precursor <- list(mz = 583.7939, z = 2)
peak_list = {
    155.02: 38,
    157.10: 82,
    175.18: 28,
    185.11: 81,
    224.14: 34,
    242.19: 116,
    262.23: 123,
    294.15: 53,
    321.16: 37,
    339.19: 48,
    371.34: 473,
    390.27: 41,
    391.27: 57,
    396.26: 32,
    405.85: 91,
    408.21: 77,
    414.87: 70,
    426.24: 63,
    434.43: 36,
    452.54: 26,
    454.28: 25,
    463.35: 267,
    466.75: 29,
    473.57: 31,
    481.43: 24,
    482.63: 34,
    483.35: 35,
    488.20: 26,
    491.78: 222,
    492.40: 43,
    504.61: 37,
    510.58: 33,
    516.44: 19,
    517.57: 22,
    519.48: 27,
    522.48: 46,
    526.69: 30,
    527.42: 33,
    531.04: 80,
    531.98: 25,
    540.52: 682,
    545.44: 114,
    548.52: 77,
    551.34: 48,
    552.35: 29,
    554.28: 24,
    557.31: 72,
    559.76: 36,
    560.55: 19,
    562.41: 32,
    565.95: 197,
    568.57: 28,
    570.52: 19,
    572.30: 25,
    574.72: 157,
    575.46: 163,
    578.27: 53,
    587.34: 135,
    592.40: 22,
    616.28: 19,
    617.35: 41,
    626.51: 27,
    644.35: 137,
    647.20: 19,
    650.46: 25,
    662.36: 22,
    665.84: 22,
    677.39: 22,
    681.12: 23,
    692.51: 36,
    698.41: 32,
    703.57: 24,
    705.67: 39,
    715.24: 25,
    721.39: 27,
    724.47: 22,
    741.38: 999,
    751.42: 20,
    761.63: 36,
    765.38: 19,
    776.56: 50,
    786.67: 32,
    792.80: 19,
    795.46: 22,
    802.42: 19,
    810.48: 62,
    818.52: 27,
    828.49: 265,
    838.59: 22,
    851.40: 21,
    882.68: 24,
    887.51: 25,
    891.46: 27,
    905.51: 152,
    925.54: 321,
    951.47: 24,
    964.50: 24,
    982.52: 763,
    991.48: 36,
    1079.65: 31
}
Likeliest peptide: SPGPSPGPVESR
Assignment confidence: near certain, 99%
Mods: none
Intensity explained: 68%
Bonds covered: 11 of 11
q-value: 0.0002
Measured neutral mass: 1165.573 Da
Order not fixed by the main ion series: none
Peak assignments: y1 = 175.18; y2 = 262.23; y3 = 391.27; y5 = 587.34; y6 = 644.35; y7 = 741.38; y7^2+ = 371.34; y8 = 828.49; y9 = 925.54; y9^2+ = 463.35; y10 = 982.52; y10^2+ = 491.78; y11 = 1079.65; y11^2+ = 540.52; b2 = 185.11; b3 = 242.19; b4 = 339.19; b5 = 426.24; b8 = 677.39; b9 = 776.56; b10 = 905.51; y8-18 = 810.48; y8-18^2+ = 405.85; b3-18 = 224.14; b4-18 = 321.16; b5-18 = 408.21; b7-18 = 562.41; b10-18 = 887.51; a2 = 157.10; precursor-18^2+ = 574.72

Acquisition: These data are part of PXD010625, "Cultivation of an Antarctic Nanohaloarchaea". Experimental condition: run type: fraction series; organism: Candidatus Nanohaloarchaeum antarcticus with Halorubrum lacusprofundi (enrichment co-culture); material: cells (whole cell protein extract); extract: SDS-PAGE gel slice, in-gel trypsin digest; fraction: gel slice 52-95 kDa. Digestion enzyme: trypsin. Measured on Orbitrap Fusion Lumos. Fragment tolerance: 0.5 m/z.